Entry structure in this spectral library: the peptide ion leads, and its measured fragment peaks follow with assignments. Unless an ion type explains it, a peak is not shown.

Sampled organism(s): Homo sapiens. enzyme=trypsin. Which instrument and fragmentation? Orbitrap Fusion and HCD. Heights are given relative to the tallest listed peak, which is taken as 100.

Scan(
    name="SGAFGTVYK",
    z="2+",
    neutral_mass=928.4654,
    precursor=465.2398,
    productMz=np.array([117.066,120.081,129.102,130.086,136.076,145.061,147.113,191.118,198.088,205.097,216.098,219.113,240.134,258.145,288.134,292.166,306.145,310.176,348.690,357.694,393.215,405.211,409.244,421.207,510.292,549.303,567.313,696.371,714.381,785.419,842.439]),
    intensity=np.array([27,50,14,7,9,97,22,21,5,4,48,6,21,6,11,10,11,73,6,9,5,5,18,4,15,14,100,8,99,36,25]),
    annotation=["a2","imm(F)","y1-H2O","y1-NH3","imm(Y)","b2","y1","AF-CO internal","b3-H2O","FG internal","b3","AF internal","GTV-H2O internal","GTV internal","FGT-H2O internal","y2-H2O","FGT internal","y2","y6-H2O²⁺","y6²⁺","y7²⁺","FGTV internal","y3","GTVY internal","y4","y5-H2O","y5","y6-H2O","y6","y7","y8"]
)
Confidence: 99%